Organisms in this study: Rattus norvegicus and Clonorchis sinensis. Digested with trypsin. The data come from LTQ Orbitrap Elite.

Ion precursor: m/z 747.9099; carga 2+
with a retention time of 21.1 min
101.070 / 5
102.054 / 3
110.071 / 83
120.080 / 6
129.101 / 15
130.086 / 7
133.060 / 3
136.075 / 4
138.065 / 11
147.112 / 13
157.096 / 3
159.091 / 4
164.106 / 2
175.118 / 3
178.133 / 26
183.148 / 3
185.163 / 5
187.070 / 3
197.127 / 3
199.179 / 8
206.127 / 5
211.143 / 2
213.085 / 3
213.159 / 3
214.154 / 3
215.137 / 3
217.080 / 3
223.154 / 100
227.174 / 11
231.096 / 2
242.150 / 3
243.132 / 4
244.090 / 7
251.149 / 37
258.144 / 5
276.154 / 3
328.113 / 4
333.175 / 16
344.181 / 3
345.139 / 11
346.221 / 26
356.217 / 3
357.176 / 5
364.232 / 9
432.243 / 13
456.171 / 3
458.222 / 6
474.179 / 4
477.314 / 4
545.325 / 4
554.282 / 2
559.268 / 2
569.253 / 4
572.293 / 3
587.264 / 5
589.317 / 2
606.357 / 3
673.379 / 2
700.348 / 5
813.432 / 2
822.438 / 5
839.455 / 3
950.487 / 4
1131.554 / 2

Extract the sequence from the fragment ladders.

Given a precursor m/z of 747.9099 and a charge of 2+, the neutral mass equals 1493.805 Da.

Series: y; read from: C-terminus; start: water plus a proton (19.018):
y1 147.112: +128.094 = K
y2 276.154: +129.042 = E
y3 333.175: +57.021 = G
y4 432.243: +99.068 = V
y5 545.325: +113.082 = L/I
y6 673.379: +128.054 = Q
Last y ion to whole peptide (MH+): 821.43 = an unresolved gap

Reading the b ions from the N-terminus, with a proton (1.007) as the start:
b2 251.149: +250.142 = a gap (could be H + L/I, in either order)
b3 364.232: +113.083 = L/I
b4 477.314: +113.082 = L/I
b5 606.357: +129.043 = E
b7 822.438: +216.081 = a gap (could be D + T, or E + S, in either order)
b8 950.487: +128.049 = Q

The steps fix {250.142}LLE{216.081}QLVGEK, where a mass stands for residues that they leave open. L = Leu or Ile.

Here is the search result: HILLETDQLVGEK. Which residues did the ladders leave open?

HI weighs 250.143, for the gap of 250.142.
TD weighs 216.075, for the gap of 216.081.
The peptide's calculated mass is 1493.809 Da.

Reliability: 99%
What each peak is:
- 101.07: Q immonium
- 102.05: E immonium
- 110.07: H immonium
- 129.10: y1-H2O
- 130.09: y1-NH3
- 147.11: y1
- 157.10: VG internal
- 185.16: LV-CO internal
- 187.07: GE internal
- 199.18: IL-CO internal
- 213.09: ET-H2O internal
- 213.16: LV internal
- 214.15: QL-CO internal
- 215.14: LE-CO internal
- 217.08: TD internal
- 223.15: a2
- 227.17: IL internal
- 231.10: ET internal
- 242.15: QL internal
- 243.13: LE internal
- 244.09: DQ internal
- 251.15: b2
- 258.14: y2-H2O
- 276.15: y2
- 333.18: y3
- 344.18: LET internal
- 345.14: TDQ internal
- 346.22: b3-H2O
- 356.22: LLE internal
- 357.18: DQL internal
- 364.23: b3
- 432.24: y4
- 458.22: TDQL internal
- 474.18: ETDQ internal
- 477.31: b4
- 545.33: y5
- 606.36: b5
- 673.38: y6
- 822.44: b7
- 950.49: b8